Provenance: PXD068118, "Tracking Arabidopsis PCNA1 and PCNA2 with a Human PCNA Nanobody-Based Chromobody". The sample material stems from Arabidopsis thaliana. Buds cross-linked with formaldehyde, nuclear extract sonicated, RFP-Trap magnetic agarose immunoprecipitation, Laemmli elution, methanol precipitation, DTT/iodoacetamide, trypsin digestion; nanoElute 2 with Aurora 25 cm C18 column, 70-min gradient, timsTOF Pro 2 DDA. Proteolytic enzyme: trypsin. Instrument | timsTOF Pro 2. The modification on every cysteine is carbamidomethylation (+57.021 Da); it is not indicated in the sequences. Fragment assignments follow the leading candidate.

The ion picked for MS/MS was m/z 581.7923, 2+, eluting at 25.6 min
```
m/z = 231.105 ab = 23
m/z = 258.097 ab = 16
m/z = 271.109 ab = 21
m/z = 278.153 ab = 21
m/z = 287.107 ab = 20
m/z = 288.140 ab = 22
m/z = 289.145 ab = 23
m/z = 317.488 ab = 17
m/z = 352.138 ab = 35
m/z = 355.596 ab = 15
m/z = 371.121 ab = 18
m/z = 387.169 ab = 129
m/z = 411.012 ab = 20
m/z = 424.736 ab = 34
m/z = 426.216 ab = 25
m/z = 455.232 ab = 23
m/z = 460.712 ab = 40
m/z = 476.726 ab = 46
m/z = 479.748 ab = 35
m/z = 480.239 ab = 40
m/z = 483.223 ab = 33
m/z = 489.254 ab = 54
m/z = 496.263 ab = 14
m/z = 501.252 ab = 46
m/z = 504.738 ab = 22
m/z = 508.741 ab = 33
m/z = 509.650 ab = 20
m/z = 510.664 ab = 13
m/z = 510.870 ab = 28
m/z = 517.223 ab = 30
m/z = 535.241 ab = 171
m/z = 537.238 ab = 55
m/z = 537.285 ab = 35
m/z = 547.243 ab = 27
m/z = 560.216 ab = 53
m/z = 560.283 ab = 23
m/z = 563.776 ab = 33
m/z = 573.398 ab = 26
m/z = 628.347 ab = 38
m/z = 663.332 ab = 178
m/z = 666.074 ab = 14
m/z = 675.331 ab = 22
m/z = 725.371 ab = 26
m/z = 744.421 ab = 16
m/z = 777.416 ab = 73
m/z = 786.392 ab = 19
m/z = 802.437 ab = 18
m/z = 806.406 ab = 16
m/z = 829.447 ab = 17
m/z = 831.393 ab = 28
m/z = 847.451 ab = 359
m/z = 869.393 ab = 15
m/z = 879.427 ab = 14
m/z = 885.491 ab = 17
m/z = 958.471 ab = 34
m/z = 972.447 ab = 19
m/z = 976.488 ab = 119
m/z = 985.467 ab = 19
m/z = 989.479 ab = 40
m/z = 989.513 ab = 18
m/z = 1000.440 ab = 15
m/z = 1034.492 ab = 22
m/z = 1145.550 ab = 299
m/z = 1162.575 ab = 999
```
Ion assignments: 278.153: y2; 288.140: a2; 387.169: b3; 479.748: y8-H2O++; 480.239: y8-NH3++; 508.741: b8++; 517.223: y4-H2O; 535.241: y4; 628.347: b5; 663.332: y5; 847.451: y7; 958.471: y8-H2O; 976.488: y8; 1162.575: precursor
Best hit: WEALKPCMK (confident)
PTMs: only the fixed ones | Molecular formula: C52H83N13O13S2 | Theoretical neutral mass: 1161.5675 Da | Error: +2.2 ppm | Matched intensity: 58% | Cleavages seen: 7 of 8 | Residues the ladder does not order: P6-C7